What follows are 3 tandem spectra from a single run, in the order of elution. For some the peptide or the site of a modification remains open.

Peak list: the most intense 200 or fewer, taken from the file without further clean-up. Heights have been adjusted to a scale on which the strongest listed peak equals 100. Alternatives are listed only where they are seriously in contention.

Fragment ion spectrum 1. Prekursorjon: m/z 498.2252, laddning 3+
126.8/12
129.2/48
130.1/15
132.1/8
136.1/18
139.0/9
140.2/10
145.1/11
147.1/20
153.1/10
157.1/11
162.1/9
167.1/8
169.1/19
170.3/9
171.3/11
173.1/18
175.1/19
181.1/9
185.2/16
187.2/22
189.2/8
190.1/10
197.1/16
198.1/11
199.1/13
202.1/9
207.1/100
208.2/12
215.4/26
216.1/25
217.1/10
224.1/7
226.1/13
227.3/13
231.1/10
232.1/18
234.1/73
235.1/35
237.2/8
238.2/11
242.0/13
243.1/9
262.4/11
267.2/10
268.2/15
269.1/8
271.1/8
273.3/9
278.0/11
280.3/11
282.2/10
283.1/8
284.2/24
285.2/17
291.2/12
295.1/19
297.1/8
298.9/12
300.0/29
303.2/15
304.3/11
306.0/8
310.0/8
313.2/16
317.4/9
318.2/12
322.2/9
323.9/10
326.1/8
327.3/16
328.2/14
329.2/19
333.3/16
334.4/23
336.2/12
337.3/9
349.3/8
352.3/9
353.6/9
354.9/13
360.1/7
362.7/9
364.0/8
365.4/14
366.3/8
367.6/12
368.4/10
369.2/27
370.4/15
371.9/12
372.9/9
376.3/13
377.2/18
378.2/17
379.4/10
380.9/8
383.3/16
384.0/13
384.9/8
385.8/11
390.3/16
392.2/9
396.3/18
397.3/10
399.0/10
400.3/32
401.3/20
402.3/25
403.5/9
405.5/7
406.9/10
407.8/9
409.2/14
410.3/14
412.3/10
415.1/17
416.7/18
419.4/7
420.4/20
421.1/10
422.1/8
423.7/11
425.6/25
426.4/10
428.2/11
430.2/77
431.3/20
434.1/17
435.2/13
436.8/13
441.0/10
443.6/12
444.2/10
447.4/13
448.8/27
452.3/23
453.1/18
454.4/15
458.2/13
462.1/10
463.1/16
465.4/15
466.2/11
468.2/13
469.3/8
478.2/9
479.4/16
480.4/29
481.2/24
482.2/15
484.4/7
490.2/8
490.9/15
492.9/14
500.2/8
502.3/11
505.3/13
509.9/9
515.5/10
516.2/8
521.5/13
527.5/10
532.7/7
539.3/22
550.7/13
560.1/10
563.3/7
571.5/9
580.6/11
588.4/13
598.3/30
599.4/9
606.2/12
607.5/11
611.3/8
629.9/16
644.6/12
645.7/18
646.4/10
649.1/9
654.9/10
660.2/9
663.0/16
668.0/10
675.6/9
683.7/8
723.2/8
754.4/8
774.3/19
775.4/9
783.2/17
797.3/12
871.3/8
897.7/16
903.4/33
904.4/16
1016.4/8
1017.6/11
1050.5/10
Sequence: SFT(ph)PSKS(ph)PAPVSK
Probability: 65%
Alternative assignments: SFTPS(ph)KS(ph)PAPVSK 25%; SFT(ph)PS(ph)KSPAPVSK 5%
The doubt is over which residue is modified.
Peaks accounted for for the leading candidate:
y1-H2O 129.2
y1 147.1
a2 207.1
y2 234.1
y10^3 360.1
y7^2 383.3
b4-H3PO4 415.1
y4 430.2
y4 13C 431.3
y6 598.3
y6 13C 599.4
y11^2 629.9

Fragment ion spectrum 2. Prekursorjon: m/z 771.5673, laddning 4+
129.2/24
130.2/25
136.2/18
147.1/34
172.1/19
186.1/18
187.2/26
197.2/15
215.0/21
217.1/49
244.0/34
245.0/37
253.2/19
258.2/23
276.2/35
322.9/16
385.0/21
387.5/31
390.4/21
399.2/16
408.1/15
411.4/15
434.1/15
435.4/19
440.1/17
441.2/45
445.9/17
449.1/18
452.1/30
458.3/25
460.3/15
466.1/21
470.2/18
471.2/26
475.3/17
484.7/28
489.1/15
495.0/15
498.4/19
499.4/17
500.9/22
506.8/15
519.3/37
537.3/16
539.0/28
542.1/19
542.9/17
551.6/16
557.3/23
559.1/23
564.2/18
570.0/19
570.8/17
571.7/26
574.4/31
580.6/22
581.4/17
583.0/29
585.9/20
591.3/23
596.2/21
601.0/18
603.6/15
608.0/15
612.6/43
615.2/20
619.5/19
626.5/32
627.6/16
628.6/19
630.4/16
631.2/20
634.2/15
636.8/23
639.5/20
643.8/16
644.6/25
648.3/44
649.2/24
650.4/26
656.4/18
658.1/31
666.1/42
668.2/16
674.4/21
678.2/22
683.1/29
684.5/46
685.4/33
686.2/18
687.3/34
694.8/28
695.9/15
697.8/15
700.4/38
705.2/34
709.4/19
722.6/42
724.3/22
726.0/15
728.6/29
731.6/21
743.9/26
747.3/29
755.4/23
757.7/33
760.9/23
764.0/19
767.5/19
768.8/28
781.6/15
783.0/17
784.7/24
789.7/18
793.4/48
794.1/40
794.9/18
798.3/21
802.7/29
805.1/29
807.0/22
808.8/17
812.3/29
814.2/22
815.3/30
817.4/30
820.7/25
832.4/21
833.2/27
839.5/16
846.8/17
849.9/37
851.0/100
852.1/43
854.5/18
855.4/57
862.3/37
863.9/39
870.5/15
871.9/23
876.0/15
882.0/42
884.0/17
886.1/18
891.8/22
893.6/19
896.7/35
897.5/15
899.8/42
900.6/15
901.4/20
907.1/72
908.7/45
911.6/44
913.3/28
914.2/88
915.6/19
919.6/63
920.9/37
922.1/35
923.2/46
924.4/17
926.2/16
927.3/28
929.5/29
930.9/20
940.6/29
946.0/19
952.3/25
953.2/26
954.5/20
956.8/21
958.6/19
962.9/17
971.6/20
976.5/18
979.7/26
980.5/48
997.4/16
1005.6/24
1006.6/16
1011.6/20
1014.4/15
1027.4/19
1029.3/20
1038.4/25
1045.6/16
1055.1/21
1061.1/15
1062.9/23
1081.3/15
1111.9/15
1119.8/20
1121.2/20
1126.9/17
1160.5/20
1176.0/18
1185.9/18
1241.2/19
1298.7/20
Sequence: MLDRNS(ph)DDEEDGRVQTLS(ph)DVENEEK
Probability: 70%
Alternative assignments: MLDRNS(ph)DDEEDGRVQT(ph)LSDVENEEK 25%
The doubt is over which residue is modified.
Peaks accounted for for the leading candidate:
y1 147.1
a2 217.1
b2 245.0
y2 276.2
y4 519.3
y5 648.3
y5 13C 649.2
y7 862.3
y15^2 899.8
b15^2 920.9
b16^2 971.6
b8 1027.4
y8 1029.3

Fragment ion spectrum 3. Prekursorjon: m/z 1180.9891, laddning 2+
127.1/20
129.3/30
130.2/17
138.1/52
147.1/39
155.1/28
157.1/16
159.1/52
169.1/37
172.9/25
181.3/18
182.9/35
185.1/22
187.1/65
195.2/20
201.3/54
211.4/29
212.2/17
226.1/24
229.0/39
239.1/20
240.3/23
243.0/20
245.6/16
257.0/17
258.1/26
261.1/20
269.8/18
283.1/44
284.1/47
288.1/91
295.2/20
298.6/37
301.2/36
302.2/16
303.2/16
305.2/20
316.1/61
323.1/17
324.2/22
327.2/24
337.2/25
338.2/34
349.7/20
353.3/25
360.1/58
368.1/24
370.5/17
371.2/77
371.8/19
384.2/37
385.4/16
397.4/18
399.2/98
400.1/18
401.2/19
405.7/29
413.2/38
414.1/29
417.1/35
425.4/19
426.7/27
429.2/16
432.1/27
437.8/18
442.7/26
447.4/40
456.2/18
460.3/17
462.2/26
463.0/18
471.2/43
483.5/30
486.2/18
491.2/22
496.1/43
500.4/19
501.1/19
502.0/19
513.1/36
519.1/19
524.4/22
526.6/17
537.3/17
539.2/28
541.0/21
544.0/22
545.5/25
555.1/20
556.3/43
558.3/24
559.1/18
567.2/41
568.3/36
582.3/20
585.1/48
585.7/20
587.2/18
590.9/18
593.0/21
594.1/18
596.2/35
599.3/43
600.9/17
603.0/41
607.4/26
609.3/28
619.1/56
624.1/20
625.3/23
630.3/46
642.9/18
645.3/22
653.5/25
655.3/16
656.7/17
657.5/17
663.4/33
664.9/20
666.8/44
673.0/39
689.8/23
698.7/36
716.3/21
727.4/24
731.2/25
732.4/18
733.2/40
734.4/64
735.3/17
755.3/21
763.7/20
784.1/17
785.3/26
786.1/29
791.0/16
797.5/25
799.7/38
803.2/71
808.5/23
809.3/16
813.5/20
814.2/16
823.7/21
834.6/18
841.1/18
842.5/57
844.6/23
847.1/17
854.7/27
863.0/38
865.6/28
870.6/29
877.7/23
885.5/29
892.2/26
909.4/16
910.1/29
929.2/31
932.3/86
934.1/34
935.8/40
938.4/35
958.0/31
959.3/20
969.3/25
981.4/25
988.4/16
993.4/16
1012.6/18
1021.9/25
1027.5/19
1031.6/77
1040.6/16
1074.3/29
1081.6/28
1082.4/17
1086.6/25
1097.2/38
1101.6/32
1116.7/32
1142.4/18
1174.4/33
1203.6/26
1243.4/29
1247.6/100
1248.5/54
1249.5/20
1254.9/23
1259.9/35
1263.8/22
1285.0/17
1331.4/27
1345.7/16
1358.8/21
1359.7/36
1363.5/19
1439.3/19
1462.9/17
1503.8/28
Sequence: DAETADIGDQSEVES(ph)DTEELK
Probability: 90%
Alternative assignments: DAETADIGDQSEVESDT(ph)EELK 5%
The doubt is over which residue is modified.
Formula: C91H146N23O48P
Peaks accounted for for the leading candidate:
y1 147.1
a2 159.1
b2-H2O 169.1
b2 187.1
a3 288.1
b3 316.1
b4-H2O 399.2
b4-H2O 13C 400.1
b4 417.1
a5 460.3
y5 619.1
b7 716.3
y6 734.4
y6 13C 735.3
b8-H2O 755.3
y9-H3PO4 1031.6
y11-H3PO4 1247.6
y11-H3PO4 13C 1248.5
y11 1345.7

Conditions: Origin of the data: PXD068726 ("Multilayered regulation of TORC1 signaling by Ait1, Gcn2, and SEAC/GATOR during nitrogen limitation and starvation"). The sample material stems from Saccharomyces cerevisiae. Enzymatic digestion was performed using trypsin. Acquired on Orbitrap Fusion Lumos. Fragment m/z values are accurate only to about 0.5.